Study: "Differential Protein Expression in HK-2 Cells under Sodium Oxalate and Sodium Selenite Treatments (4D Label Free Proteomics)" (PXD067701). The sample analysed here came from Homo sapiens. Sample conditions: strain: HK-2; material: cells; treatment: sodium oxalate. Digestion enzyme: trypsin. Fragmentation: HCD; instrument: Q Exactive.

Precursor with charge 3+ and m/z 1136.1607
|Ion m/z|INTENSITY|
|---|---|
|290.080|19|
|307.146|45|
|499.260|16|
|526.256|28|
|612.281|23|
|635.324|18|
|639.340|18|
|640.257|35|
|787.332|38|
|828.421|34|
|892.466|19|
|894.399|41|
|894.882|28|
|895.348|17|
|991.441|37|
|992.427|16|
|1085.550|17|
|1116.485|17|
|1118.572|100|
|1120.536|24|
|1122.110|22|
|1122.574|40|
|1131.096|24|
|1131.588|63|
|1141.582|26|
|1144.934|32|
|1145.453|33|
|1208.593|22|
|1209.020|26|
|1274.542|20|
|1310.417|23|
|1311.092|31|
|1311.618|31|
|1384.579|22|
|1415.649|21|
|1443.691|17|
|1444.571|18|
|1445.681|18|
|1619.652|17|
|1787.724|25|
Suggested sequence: C[Carbamidomethyl]EVNHFGFGPEGC[Carbamidomethyl]KPC[Carbamidomethyl]DC[Carbamidomethyl]HPEGSLSLQC[Carbamidomethyl]K (confidence 0.90)
Modifications: carbamidomethylation on C1, carbamidomethylation on C13, carbamidomethylation on C16, carbamidomethylation on C18 and carbamidomethylation on C28
Elemental formula: C141H212N42O47S5
Monoisotopic mass: 3405.4094 Da
Taxon: Homo sapiens
Residues whose order the peaks leave open: C1-E2, V3-H5, G7-E11, G12-K14, P15-D17, C18-H19, P20-E21, G22-L24, S25-Q27, C28-K29
Matched peaks: 290.08 is b2, 307.15 is y2, 635.32 is y5, 640.26 is b5, 787.33 is b6, 892.47 is y8, 894.40 is y15^2, 1118.57 is y10, 1144.93 is b19^2, 1274.54 is b11, 1415.65 is y12, 1619.65 is b14, 1787.72 is y15